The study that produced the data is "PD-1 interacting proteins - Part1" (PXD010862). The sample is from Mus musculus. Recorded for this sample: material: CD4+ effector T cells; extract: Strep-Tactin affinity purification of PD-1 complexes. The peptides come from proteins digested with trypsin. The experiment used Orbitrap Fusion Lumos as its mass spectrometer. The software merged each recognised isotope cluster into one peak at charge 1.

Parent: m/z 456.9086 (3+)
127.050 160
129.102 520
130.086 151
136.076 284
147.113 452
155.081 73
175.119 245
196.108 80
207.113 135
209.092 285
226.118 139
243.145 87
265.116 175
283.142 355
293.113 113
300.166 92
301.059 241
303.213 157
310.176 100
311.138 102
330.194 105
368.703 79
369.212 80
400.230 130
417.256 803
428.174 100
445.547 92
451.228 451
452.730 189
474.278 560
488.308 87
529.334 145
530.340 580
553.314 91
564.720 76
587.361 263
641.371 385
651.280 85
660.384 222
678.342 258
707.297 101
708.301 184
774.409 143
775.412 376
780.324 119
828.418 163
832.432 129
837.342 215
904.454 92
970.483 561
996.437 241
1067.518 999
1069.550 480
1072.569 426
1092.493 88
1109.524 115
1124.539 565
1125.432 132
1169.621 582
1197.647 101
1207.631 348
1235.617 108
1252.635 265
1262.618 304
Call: (+57.02)-NKVSEEHDILK, possible; alternatively NK(+57.02)VSEEHDILK, unlikely
Peak identities (first sequence): y1 (147.113) | y4 (488.308) | y8 (970.483) | y9 (1069.550) | y10 (1197.647) | b2 (300.166) | b8 (996.437) | b9 (1109.524) | y1-H2O (129.102) | y1-NH3 (130.086) | y6-H2O++ (368.703) | b2-NH3 (283.142) | b9-NH3 (1092.493) | parent-NH3+++ (451.228)